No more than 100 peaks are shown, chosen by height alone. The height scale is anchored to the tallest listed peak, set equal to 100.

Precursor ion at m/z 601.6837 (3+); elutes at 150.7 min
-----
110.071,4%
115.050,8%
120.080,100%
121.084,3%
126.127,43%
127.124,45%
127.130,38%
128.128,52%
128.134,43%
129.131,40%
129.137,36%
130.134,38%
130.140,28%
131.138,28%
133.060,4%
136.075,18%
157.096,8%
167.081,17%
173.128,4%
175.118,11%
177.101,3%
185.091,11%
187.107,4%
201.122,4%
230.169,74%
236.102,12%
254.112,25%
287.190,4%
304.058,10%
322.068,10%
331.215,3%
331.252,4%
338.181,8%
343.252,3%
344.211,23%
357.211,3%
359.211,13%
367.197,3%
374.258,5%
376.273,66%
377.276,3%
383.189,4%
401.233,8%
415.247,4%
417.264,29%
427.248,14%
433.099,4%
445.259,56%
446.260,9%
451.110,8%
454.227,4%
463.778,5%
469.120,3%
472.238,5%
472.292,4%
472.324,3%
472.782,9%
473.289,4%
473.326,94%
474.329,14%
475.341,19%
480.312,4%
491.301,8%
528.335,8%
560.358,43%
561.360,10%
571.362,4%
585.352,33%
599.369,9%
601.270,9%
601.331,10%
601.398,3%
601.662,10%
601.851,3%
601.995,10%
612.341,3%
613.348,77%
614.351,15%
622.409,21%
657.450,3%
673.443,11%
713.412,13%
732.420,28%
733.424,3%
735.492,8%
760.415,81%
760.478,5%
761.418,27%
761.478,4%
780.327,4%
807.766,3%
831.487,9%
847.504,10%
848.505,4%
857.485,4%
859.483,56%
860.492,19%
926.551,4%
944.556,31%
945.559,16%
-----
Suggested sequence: (tmt)-GGTPAFVPSSLSPK(tmt) (near certain, 99%)
Molecular formula: C77[13C]8H137N17[15N]2O23
Calculated monoisotopic mass: 1802.0344 Da
Mass error: -2.8 ppm
Matched intensity: 80%
Backbone bonds with an ion: 12 of 13
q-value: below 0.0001
From protein: PDZ and LIM domain protein 2 (Pdlim2, Q6AYD6)
Fragment assignments: 120.080 [immonium F], 121.084 [immonium F isotope], 126.127 [reporter ion], 127.124 [reporter ion], 127.130 [reporter ion], 128.128 [reporter ion], 128.134 [reporter ion], 129.131 [reporter ion], 129.137 [reporter ion], 130.134 [reporter ion], 130.140 [reporter ion], 131.138 [reporter ion], 157.096 [PS-CO internal], 167.081 [PS-H2O internal], 173.128 [SL-CO internal], 185.091 [PS internal], 201.122 [SL internal], 230.169 [intact tag], 287.190 [b1+], 344.211 [b2+], 376.273 [y1+], 377.276 [y1+ isotope], 415.247 [y6-H2O++], 417.264 [a3+], 427.248 [b3-H2O+], 445.259 [b3+], 446.260 [b3+ isotope], 463.778 [y7-H2O++], 472.238 [PSSLS internal], 472.782 [y7++], 473.326 [y2+], 474.329 [y2+ isotope], 560.358 [y3+], 561.360 [y3+ isotope], 585.352 [a5+], 613.348 [b5+], 614.351 [b5+ isotope], 673.443 [y4+], 732.420 [a6+], 733.424 [a6+ isotope], 760.415 [b6+], 760.478 [y5+], 761.418 [b6+ isotope], 761.478 [y5+ isotope], 831.487 [a7+], 847.504 [y6+], 848.505 [y6+ isotope], 859.483 [b7+], 860.492 [b7+ isotope], 926.551 [y7-H2O+], 944.556 [y7+], 945.559 [y7+ isotope]

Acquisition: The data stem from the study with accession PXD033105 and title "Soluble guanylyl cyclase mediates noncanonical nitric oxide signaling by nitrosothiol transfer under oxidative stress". Organisms in this study: Mus musculus and Rattus norvegicus. The proteins were cleaved with trypsin. MS used: Q Exactive HF.